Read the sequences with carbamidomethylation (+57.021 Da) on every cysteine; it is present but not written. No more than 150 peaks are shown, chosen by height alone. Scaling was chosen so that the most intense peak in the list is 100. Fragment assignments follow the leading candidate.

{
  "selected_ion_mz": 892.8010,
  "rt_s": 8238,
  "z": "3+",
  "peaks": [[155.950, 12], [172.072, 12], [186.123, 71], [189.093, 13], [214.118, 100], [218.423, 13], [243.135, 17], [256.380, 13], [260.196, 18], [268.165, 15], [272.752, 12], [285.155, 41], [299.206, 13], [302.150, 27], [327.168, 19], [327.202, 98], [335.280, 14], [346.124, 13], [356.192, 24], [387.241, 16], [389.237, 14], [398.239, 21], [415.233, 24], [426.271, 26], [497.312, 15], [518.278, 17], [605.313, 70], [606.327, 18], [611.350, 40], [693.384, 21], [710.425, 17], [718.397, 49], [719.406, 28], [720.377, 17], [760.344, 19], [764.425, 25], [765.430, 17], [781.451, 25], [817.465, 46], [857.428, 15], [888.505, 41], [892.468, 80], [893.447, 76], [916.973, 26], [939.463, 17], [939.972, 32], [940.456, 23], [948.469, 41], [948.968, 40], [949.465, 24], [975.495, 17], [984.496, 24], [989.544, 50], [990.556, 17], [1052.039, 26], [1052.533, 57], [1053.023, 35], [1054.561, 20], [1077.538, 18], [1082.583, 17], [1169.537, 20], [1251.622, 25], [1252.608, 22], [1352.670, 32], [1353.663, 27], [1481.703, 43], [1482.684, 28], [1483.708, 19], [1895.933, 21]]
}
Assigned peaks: a2 186.123, b2 214.118, int. IE 243.135, y2 260.196, int. VAP 268.165, int. VNA 285.155, a3 299.206, int. PGF 302.150, b3 327.202, int. ETD 346.124, int. NAVA 356.192, y3 389.237, int. LVNA 398.239, int. PGFI 415.233, b4 426.271, y4 518.278, y5 605.313, b6 611.350, b7-17 693.384, b7 710.425, y6 718.397, y6 iso1 719.406, b8-17 764.425, b8-17 iso1 765.430, b8 781.451, y7 817.465, y8 888.505, y17-18^2 939.463, y17-18^2 iso1 939.972, y17^2 948.469, y17^2 iso1 948.968, y17^2 iso2 949.465, y9 989.544, b11 1082.583, y11 1251.622, y12 1352.670, y12 iso1 1353.663, y13 1481.703, y17 1895.933
Candidate: NVLVNAVAPGFIETDM[+15.9949]TAVLSEEIK
How sure: 0.99
PTMs: oxidation on M16
Formula: C118H194N28O40S
Error: +3.1 ppm
Share of listed intensity explained: 64%
Cleavages seen: 18 of 24
Protein match: 3-oxoacyl-[acyl-carrier-protein] reductase FabG (fabG, O67610)
Protein's organism: Aquifex aeolicus
Residues the ladder does not order: N1-V2, N5-A6, P9-F11, D15-M16, I24-K25

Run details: In terms of species, the sample is from Aquifex aeolicus. The sample: strain: VF5; material: cells; medium: SME mineral medium with H2/CO2 and thiosulfate; time: late exponential phase; extract: soluble fraction. Proteolysis: trypsin. MS/MS on Q Exactive, fragmentation by HCD.